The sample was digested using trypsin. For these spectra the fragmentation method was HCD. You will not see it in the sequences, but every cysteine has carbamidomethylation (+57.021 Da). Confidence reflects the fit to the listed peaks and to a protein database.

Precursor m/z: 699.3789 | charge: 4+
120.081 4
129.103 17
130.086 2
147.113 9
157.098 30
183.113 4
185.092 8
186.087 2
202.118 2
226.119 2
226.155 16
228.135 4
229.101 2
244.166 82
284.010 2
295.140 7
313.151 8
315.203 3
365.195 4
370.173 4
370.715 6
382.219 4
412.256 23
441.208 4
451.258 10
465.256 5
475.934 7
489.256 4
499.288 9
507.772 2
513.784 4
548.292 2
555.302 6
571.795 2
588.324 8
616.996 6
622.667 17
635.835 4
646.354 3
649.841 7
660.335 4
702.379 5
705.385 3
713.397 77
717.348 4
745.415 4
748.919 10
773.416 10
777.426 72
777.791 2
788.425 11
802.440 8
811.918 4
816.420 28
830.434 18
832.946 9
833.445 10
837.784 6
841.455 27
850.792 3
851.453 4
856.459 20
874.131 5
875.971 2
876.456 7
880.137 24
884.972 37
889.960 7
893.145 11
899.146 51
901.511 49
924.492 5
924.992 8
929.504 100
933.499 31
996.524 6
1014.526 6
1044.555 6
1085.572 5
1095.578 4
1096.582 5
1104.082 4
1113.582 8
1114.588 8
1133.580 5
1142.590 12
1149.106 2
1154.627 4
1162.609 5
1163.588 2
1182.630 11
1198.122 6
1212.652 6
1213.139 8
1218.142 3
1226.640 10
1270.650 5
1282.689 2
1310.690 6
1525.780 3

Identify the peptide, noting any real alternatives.
VGAGFRPMLPSQGAPQRPLSTFSPAPK [secure, 99%]

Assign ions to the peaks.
{"120.081": "imm(F)", "129.103": "a2", "130.086": "y1-NH3", "147.113": "y1", "157.098": "b2", "185.092": "int(PS)", "186.087": "int(QG)", "226.119": "int(PQ)", "226.155": "y2-H2O", "228.135": "b3", "229.101": "int(PM)", "244.166": "y2", "295.140": "int(PSQ-H2O)", "313.151": "int(PSQ)", "315.203": "y3", "370.173": "int(PSQG)", "382.219": "int(PQR)", "412.256": "y4", "441.208": "int(PSQGA)", "465.256": "b9++", "475.934": "y13+++", "499.288": "y5", "513.784": "b10++", "548.292": "b11-H2O++", "588.324": "b6", "622.667": "y18+++", "646.354": "y6", "649.841": "b13++", "713.397": "y13++", "748.919": "y14++", "777.426": "y15++", "788.425": "y22+++", "816.420": "b8", "832.946": "y16-NH3++", "833.445": "y16-NH3++ isotope", "841.455": "y16++", "856.459": "y24+++", "875.971": "b17++", "876.456": "y17-NH3++", "880.137": "y25+++", "884.972": "y17++", "899.146": "y26+++", "901.511": "a9", "924.492": "b18++", "924.992": "y18-NH3++", "929.504": "b9", "933.499": "y18++", "1095.578": "b11-H2O", "1096.582": "b11-H2O isotope", "1104.082": "y21++", "1113.582": "b11", "1114.588": "b11 isotope", "1310.690": "y25-H2O++"}